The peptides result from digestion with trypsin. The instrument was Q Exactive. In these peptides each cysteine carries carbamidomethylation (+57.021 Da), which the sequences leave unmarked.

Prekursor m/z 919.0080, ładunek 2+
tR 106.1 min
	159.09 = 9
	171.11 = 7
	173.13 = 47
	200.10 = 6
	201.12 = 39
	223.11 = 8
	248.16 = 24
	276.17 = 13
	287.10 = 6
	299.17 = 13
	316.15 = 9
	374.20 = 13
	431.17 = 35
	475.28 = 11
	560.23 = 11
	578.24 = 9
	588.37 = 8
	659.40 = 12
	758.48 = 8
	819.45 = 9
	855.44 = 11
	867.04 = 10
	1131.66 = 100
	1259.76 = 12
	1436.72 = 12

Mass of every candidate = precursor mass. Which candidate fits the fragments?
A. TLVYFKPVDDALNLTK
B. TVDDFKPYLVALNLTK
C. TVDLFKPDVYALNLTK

The answer is B, TVDDFKPYLVALNLTK. Matched b and y ion counts: 4 for A, 11 for B and 6 for C.

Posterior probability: 0.99
Labelled peaks: 171.11 (int. VA), 173.13 (a2), 201.12 (b2), 248.16 (y2), 276.17 (int. FK), 299.17 (int. ALN), 316.15 (b3), 374.20 (int. PYL), 431.17 (b4), 475.28 (y4), 560.23 (b5-H2O), 578.24 (b5), 588.37 (y5), 659.40 (y6), 758.48 (y7), 1131.66 (y10), 1259.76 (y11)